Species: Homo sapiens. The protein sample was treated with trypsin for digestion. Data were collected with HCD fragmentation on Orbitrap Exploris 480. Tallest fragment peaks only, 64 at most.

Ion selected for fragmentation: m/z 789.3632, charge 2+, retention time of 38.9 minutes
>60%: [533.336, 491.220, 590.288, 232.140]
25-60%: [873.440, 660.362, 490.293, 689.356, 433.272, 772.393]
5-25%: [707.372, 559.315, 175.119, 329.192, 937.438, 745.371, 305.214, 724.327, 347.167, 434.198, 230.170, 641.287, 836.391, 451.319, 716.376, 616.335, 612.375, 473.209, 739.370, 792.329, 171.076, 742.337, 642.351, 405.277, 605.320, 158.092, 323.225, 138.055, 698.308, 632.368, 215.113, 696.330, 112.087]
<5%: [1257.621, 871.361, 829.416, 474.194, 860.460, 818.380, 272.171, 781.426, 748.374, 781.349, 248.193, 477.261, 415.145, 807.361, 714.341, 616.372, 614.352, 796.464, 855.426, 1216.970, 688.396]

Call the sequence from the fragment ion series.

The precursor m/z of 789.3632 at charge 2+ translates to a neutral mass of 1576.712 Da.

We read the y series from the C-terminus, starting from water plus a proton (19.018):
y1 175.119: +156.101 = R
y2 232.140: +57.021 = G
y3 347.167: +115.027 = D
y4 434.198: +87.031 = S
y5 491.220: +57.022 = G
y6 590.288: +99.068 = V
y7 689.356: +99.068 = V
y8 836.391: +147.035 = M(+15.99)
y9 937.438: +101.047 = T
Last y ion to MH+: 640.28 = a gap (residues unknown)

b ladder, starting at 1.007 for a proton, read from the N-terminus:
b1 433.272: +432.265 = Q with the terminal +304.21
b2 490.293: +57.021 = G
b3 641.287: +150.994 = C(+47.98)
b4 742.337: +101.050 = T

The matching peptide is (tmtpro)-QGC(triox)TM(ox)VVGSDGR; 1576.715 Da is its calculated mass.

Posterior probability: 90%
Matched peaks:
mz,ion
112.087,R-NH3 immonium
158.092,y1-NH3
175.119,y1
215.113,y2-NH3
232.140,y2
305.214,tag ion
347.167,y3
405.277,a1
433.272,b1
434.198,y4
473.209,y5-H2O
474.194,y5-NH3
490.293,b2
491.220,y5
590.288,y6
641.287,b3
689.356,y7
714.341,a4
724.327,b4-H2O
742.337,b4
772.393,y8-CH4SO
818.380,y8-H2O
836.391,y8
871.361,b5-H2O
873.440,y9-CH4SO
937.438,y9